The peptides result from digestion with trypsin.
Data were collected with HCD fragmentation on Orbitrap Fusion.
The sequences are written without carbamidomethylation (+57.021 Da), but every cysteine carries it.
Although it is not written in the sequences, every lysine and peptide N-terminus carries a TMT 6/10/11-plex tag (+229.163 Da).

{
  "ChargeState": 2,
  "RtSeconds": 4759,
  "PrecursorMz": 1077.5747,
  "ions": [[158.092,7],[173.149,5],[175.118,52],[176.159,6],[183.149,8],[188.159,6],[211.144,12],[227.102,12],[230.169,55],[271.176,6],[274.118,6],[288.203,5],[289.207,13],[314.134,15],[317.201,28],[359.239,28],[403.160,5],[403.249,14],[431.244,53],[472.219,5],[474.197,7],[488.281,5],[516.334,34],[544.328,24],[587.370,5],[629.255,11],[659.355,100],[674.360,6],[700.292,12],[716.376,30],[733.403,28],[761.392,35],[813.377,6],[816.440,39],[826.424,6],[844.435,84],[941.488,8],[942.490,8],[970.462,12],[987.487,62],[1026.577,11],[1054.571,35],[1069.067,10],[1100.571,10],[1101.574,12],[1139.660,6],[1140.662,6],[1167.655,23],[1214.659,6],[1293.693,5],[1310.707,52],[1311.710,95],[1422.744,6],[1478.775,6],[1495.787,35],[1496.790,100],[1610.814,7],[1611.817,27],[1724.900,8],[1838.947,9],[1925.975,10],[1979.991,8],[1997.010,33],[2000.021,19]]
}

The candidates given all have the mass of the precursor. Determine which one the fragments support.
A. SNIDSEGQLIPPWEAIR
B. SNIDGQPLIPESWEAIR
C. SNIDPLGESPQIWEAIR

SNIDGQPLIPESWEAIR, labeled B.

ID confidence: 99%
Identified fragments: 158.09 [y1-NH3], 175.12 [y1], 183.15 [internal-PL-CO], 211.14 [internal-PL], 227.10 [internal-PE], 230.17 [tag ion], 271.18 [y2-NH3], 274.12 [internal-SW], 288.20 [y2], 289.21 [a1], 314.13 [internal-PES], 317.20 [b1], 359.24 [y3], 403.16 [internal-ESW], 403.25 [a2], 431.24 [b2], 474.20 [internal-SWEA], 488.28 [y4], 516.33 [a3], 544.33 [b3], 629.26 [internal-PESWE], 659.36 [b4], 674.36 [y5], 700.29 [internal-PESWEA], 716.38 [b5], 761.39 [y6], 816.44 [a6], 826.42 [b6-H2O], 844.44 [b6], 941.49 [b7], 942.49 [b7 13C], 970.46 [y8-NH3], 987.49 [y8], 1026.58 [a8], 1054.57 [b8], 1069.07 [parent-NH3++], 1100.57 [y9], 1101.57 [y9 13C], 1139.66 [a9], 1140.66 [a9 13C], 1167.66 [b9], 1310.71 [y11], 1495.79 [y13], 1610.81 [y14]